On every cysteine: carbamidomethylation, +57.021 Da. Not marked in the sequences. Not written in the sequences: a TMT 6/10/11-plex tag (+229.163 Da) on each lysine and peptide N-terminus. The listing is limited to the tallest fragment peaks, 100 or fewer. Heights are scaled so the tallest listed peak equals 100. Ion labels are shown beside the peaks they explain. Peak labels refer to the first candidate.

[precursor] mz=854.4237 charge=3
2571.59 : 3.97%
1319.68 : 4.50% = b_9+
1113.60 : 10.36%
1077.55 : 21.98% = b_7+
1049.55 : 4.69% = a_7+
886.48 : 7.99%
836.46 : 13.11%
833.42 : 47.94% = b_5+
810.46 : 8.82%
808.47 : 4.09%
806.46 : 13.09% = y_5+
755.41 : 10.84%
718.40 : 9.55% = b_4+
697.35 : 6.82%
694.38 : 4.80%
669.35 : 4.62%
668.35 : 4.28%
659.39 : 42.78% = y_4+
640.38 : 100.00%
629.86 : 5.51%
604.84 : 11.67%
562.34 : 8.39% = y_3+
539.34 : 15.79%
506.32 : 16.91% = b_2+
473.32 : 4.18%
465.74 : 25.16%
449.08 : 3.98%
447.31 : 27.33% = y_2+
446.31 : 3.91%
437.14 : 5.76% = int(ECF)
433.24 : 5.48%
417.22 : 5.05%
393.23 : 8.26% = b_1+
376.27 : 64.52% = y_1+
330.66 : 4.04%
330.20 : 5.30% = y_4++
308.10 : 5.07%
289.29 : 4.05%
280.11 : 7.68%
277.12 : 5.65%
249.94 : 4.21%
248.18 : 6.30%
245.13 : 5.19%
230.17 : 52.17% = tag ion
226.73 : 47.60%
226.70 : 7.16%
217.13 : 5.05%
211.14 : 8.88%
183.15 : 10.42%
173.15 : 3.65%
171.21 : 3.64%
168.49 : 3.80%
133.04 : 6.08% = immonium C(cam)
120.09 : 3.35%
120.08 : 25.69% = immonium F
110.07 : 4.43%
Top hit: YLPDDPFLECFEFPDAK
P(correct): 99%
Elemental formula: C115[13C]8H175N21[15N]2O34S; Calculated monoisotopic mass: 2560.2602 Da; Precursor mass error: -4.2 ppm; Matched intensity: 48%; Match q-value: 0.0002; Stretches of unproven order: P3-D4, P6-F7, L8-E9, C10-E12

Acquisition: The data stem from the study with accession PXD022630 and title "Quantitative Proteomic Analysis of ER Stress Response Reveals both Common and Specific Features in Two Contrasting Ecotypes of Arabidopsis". This sample is of Arabidopsis thaliana origin. Conditions of this sample: material: whole seedlings. The peptides come from proteins digested with trypsin. Instrument: Q Exactive, HCD.